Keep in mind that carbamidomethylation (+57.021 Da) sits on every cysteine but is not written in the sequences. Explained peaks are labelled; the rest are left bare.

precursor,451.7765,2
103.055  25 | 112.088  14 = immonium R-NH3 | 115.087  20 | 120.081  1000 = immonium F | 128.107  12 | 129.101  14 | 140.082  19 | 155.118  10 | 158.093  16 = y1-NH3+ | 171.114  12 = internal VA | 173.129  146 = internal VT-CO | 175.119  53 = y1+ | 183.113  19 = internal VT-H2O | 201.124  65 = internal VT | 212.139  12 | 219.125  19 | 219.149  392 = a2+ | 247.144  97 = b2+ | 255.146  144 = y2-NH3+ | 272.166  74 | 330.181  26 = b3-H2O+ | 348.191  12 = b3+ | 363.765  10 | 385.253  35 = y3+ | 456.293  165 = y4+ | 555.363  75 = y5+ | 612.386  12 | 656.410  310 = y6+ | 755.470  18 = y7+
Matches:
1. FVTVALPR [0.99]
Molecular formula: C43H71N11O10
Theoretical neutral mass: 901.5385 Da
Precursor mass error: -0.1 ppm
Intensity explained: 92%
Bonds covered: 6 of 7
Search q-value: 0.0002
From protein: Large ribosomal subunit protein uL5 (rplE, Q0K631)
Taxon: Cupriavidus necator
Observed mass: 901.538 Da
Order taken from the database: L6-P7

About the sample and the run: Sample origin: Cupriavidus necator H16. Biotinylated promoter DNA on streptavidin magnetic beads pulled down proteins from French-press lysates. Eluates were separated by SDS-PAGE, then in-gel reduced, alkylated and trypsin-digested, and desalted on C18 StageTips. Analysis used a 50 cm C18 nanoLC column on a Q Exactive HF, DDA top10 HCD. Sample details: strain: Re2058/pCB113 (derived from H16); material: promoter pull-down eluate from crude protein extract; medium: mineral salts medium with canola oil and urea; treatment: promoter DNA pull-down. Peptides were generated by digestion with trypsin. These spectra were measured on Q Exactive HF. The software merged each recognised isotope cluster into one peak at charge 1.